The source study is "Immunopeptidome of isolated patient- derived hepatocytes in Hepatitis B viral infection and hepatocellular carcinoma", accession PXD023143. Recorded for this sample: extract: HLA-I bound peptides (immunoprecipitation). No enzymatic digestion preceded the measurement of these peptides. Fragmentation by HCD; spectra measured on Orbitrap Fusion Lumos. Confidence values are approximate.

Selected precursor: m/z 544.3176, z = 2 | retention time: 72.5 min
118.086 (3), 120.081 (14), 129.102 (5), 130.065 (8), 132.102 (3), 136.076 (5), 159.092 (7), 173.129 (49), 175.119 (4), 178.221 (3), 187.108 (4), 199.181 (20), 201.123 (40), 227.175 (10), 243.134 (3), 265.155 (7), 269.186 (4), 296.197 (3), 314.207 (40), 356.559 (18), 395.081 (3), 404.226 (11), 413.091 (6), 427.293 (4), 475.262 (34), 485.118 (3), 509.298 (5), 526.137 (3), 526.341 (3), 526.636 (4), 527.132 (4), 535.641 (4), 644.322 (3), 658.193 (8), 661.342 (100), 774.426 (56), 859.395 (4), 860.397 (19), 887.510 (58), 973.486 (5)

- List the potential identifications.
  SILLWATQR
Assignment confidence: 99%

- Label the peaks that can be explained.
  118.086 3 ?
120.081 14 ?
129.102 5 ?
130.065 8 ?
132.102 3 ?
136.076 5 ?
159.092 7 immonium W
173.129 49 a2
175.119 4 y1
178.221 3 ?
187.108 4 ?
199.181 20 int IL-CO
201.123 40 b2
227.175 10 int IL
243.134 3 ?
265.155 7 ?
269.186 4 ?
296.197 3 b3-H2O
314.207 40 b3
356.559 18 ?
395.081 3 ?
404.226 11 y3
413.091 6 ?
427.293 4 b4
475.262 34 y4
485.118 3 ?
509.298 5 ?
526.137 3 ?
526.341 3 int ILLW
526.636 4 ?
527.132 4 ?
535.641 4 ?
644.322 3 y5-NH3
658.193 8 ?
661.342 100 y5
774.426 56 y6
859.395 4 ?
860.397 19 ?
887.510 58 y7
973.486 5 ?

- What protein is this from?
  All-trans retinoic acid-induced differentiation factor (ATRAID, Q6UW56), residues 215 to 223.